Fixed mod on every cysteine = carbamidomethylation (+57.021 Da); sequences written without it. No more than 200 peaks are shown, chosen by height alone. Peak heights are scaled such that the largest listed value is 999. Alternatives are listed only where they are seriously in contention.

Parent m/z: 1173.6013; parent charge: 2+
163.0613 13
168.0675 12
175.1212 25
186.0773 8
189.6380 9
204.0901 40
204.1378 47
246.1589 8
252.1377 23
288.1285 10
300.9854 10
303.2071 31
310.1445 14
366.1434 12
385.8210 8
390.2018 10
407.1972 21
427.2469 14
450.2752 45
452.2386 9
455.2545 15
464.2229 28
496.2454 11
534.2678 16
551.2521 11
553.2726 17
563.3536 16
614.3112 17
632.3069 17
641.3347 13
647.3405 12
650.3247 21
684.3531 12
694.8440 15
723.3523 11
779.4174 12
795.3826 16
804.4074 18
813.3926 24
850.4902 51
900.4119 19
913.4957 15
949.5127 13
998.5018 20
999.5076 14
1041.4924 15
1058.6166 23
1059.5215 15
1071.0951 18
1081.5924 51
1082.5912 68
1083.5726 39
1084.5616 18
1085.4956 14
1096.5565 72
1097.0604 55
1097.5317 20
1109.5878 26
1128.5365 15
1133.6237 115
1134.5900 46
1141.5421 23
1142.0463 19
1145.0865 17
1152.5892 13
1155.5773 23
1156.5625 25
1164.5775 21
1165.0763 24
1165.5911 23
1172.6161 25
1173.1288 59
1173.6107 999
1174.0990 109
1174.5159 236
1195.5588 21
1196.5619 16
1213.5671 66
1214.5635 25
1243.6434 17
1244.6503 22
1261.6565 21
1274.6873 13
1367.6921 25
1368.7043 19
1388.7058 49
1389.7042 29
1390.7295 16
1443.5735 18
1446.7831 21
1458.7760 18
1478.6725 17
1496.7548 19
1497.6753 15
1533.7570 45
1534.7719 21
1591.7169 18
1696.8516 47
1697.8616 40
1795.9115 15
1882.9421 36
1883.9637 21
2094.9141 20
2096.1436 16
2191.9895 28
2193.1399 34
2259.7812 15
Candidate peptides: {"GPPPDSVYSGQQPSVGTEIFVGK": 0.99}
Modifications: none; Calculated monoisotopic mass: 2345.1539 Da; Backbone bonds with an ion: 15 of 22; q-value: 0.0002; Protein match: Heterogeneous nuclear ribonucleoprotein Q (SYNCRIP, O60506); Location: 146-168; Cleavage: one end was not made by the enzyme
Peak identities: 204.1378 (y_2) | 252.1377 (b_3) | 303.2071 (y_3) | 310.1445 (internal PPD) | 407.1972 (internal PPPD) | 450.2752 (y_4) | 464.2229 (b_5) | 496.2454 (internal PPDSV) | 551.2521 (b_6) | 563.3536 (y_5) | 632.3069 (b_7-H2O) | 650.3247 (b_7) | 795.3826 (b_8-H2O) | 813.3926 (b_8) | 850.4902 (y_8) | 900.4119 (b_9) | 1085.4956 (b_11) | 1096.5565 (y_21 2+) | 1097.0604 (y_21 2+ isotope) | 1133.6237 (y_11) | 1145.0865 (y_22 2+) | 1164.5775 (parent-H2O 2+) | 1165.0763 (parent-H2O 2+ isotope) | 1195.5588 (b_12-H2O) | 1196.5619 (b_12-H2O isotope) | 1213.5671 (b_12) | 1214.5635 (b_12 isotope) | 1243.6434 (y_12-H2O) | 1244.6503 (y_12-NH3) | 1261.6565 (y_12) | 1446.7831 (y_14) | 1478.6725 (b_15-H2O) | 1696.8516 (y_16) | 1697.8616 (y_16 isotope) | 1795.9115 (y_17) | 1882.9421 (y_18)

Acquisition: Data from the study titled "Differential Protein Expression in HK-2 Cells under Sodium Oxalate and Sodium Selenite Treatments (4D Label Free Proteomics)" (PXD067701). Biological source: Homo sapiens. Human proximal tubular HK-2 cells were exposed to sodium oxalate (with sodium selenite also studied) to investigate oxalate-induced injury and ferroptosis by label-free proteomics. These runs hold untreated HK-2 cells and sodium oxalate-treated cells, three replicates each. The sample: strain: HK-2; material: cells. Digestion protease: trypsin. Spectra were recorded on Q Exactive using HCD fragmentation.